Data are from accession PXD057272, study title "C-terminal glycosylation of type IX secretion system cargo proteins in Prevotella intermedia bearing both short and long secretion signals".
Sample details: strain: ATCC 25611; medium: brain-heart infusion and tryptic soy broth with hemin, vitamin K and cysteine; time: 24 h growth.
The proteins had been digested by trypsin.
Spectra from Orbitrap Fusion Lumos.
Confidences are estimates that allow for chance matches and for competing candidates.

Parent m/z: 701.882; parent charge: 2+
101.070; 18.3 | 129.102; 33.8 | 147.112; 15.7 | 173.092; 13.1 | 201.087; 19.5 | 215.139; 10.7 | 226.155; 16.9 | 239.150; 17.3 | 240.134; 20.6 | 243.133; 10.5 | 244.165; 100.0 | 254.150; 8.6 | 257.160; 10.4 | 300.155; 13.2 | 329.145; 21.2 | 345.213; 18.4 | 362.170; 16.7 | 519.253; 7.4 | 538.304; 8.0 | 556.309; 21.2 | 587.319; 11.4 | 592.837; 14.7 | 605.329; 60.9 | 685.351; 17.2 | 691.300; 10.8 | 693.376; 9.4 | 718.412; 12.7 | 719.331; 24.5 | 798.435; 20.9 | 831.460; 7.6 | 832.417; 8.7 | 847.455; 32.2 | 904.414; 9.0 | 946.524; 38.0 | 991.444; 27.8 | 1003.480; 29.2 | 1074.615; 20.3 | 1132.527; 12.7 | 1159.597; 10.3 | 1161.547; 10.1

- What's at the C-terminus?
  That is lysine (K).

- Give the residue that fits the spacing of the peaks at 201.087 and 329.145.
  Gap of 128.058 observed, consistent with residue mass 128.059 for glutamine (Q).

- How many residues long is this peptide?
  12 residues in total.

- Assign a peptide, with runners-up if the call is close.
  AEQKVEIPYTPK - 99%

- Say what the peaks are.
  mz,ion
101.070,imm. Q
129.102,y1-H2O
147.112,y1
173.092,a2
201.087,b2
226.155,y2-H2O
244.165,y2
257.160,QK internal
329.145,b3
345.213,y3
362.170,PYT internal
556.309,b5
587.319,y5-H2O
592.837,y10-H2O^2
605.329,y5
685.351,b6
718.412,y6
798.435,b7
847.455,y7
946.524,y8
1074.615,y9
1159.597,b10
Looks chimeric with: LEGISNVNDETGR, charge 2, m/z 702.34; its peaks: b2 243.133, b3 300.155, y6 691.300, y8 904.414, y9 991.444, y11 1161.547